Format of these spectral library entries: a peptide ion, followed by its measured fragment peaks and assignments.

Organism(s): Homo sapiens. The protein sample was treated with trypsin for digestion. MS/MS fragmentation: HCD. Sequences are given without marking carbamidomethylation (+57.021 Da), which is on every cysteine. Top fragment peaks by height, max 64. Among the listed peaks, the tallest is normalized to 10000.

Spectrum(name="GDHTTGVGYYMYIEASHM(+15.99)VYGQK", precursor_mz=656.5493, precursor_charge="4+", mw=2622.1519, MZ=np.array([110.072,119.050,129.103,136.076,147.114,173.129,175.120,184.977,193.098,219.114,249.161,267.117,268.980,277.156,284.125,286.991,295.112,329.001,332.194,430.701,483.234,495.259,512.225,526.240,551.219,566.267,569.235,574.264,583.273,594.325,607.818,631.814,632.302,639.813,646.845,647.340,668.305,677.370,683.318,689.332,707.312,707.756,713.338,721.345,725.323,754.866,786.861,836.399,836.905,838.439,839.441,860.391,868.398,869.391,888.388,909.473,910.479,923.491,1009.538,1036.484,1051.450,1081.485,1165.532,2261.572]), y=np.array([298,332,638,10000,579,316,423,1290,339,503,981,1427,1171,401,445,421,1273,2495,574,1439,430,479,449,340,316,308,358,373,1599,356,444,462,338,2910,474,1362,1246,329,315,464,509,378,451,3823,2686,481,3440,389,509,535,557,338,1505,598,3054,468,1034,427,430,476,1674,1262,1119,422]), ion=["imm(H)","","y1-H2O","imm(Y)","y1","","","","","","internal YI-CO","internal YM-CO","","internal YI","","","internal YM","","y3","","y8 2+","y4","","","b6-H2O","","b6","y10-H2O 2+","y10 2+","y5","y11-CH4SO 2+","","","y11 2+","","","b7","","","","b8-H2O","","","y12 2+","b8","y13-CH4SO 2+","y13 2+","y14-CH4SO 2+","y14-CH4SO 2+ 13C","","","a9","y14 2+","","b9","","","","","y9","b10","","y10",""])
Confidence: 99%

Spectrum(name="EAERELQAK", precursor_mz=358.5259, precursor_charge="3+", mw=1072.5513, MZ=np.array([101.072,102.056,110.072,112.088,115.088,120.082,127.087,129.103,130.051,130.087,136.077,147.114,155.082,158.093,159.077,166.062,173.093,175.120,182.094,183.078,185.166,193.463,197.130,199.182,201.125,218.151,223.157,234.615,235.120,251.152,254.151,260.199,274.189,286.152,301.645,328.200,329.183,343.211,346.210,349.107,363.718,372.723,415.228,419.235,428.240,437.247,439.730,459.295,463.759,468.223,472.765,479.252,488.256,501.209,502.210,569.270,570.332,579.256,597.267,601.280,602.281,710.354,727.377,741.393]), y=np.array([1830,6011,6479,928,742,667,1157,10000,988,6025,1655,9458,6650,759,854,1390,844,5854,933,2515,1975,1070,1617,972,1796,2443,814,671,2971,1566,799,1152,979,1439,1016,2405,3552,1509,995,613,930,2610,651,1185,2069,1996,2423,999,786,3159,1091,765,2798,1009,2389,1890,657,956,4187,1521,2747,786,865,1708]), ion=["imm(Q)","a1","","imm(R-NH3)","","","","y1-H2O","","y1-NH3","","y1","","","","","a2","","","b2-H2O","","","","","y2-NH3","y2","","b4-H2O 2+","","","","","","internal ER","","y3-H2O","y3-NH3","","y3","","y6-H2O 2+","y6 2+","","","y7-H2O 2+","y7 2+","","y4","y8-H2O 2+","b4-H2O","y8 2+","","","","","","y5-H2O","","b5-H2O","","","b6-H2O","",""])
Confidence: 99%

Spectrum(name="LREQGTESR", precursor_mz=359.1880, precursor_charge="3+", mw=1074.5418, MZ=np.array([112.087,115.086,129.066,129.102,130.086,147.113,157.108,157.133,158.092,175.119,185.092,185.103,185.129,185.165,187.095,203.103,208.634,213.087,213.160,231.098,233.114,245.124,246.181,250.653,253.166,262.139,262.151,266.129,270.193,286.151,289.162,303.178,311.669,320.181,324.202,341.180,342.176,342.213,347.507,353.184,371.240,373.183,391.193,399.235,416.261,417.171,442.203,455.210,464.216,472.731,473.223,481.736,492.240,499.297,527.292,531.250,539.294,549.261,556.320,562.272,567.287,584.315,642.277,650.318]), y=np.array([716,877,731,2173,2033,5965,622,1161,2008,8922,1415,685,911,1498,988,784,1031,2639,871,1001,830,1029,829,1161,4227,6670,10000,821,2042,761,677,1027,967,761,637,1028,1058,620,806,631,996,4755,8632,2706,3427,649,668,677,1299,1552,807,1652,2684,986,1428,1441,925,2683,1180,704,1090,1789,818,739]), ion=["imm(R-NH3)","","","","","","y1-H2O","","y1-NH3","y1","","","","","y3-H2O 2+","internal TE-CO","","internal TE-H2O","","internal TE","","y2-NH3","","","b2-NH3","","y2","y5-H2O 2+","b2","internal RE","","","","","","","","","","p-H2O 3+","a3","y3-H2O","y3","b3","","","","","","y8-H2O 2+","y8-NH3 2+","y8 2+","y4","a4","b4","y5-H2O","","y5","a5","","b5-NH3","b5","",""])
Confidence: 90%

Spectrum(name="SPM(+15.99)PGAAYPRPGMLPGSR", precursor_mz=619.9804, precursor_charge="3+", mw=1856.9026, MZ=np.array([127.089,129.103,136.077,153.104,155.083,157.098,161.756,175.121,181.099,184.109,185.094,185.166,209.093,216.751,226.120,233.131,244.130,245.097,249.112,250.121,268.132,303.818,314.118,332.128,372.198,399.209,416.223,418.086,499.231,510.272,534.298,537.284,537.620,552.945,558.958,574.261,590.973,591.641,598.646,616.328,651.348,651.847,663.330,686.866,715.380,734.371,755.391,755.890,756.407,763.904,764.405,805.430,805.921,814.429,837.426,864.371,900.398,997.459,1050.552]), y=np.array([123,652,341,102,325,792,111,341,219,139,256,257,164,111,645,151,168,323,111,182,335,133,153,231,149,188,164,174,717,217,307,304,695,173,172,172,206,215,787,330,709,944,159,664,1047,160,298,334,194,8428,10000,796,789,565,787,186,311,1206,322]), ion=["","","imm(Y)","","","a2","","y1","","","b2","","","","internal PGA","","","","","","b3-CH4SO","","b3-H2O","b3","","y8-NH3 2+","y4","","","","y10 2+","","","","","","y17 3+","","p-CH4SO 3+","","y12 2+","y12 2+ 13C","","y13 2+","y14 2+","","y15-NH3 2+","y15-NH3 2+ 13C","","y15 2+","y15 2+ 13C","","","y8","y16 2+","","","","y10-NH3"])
Confidence: 99%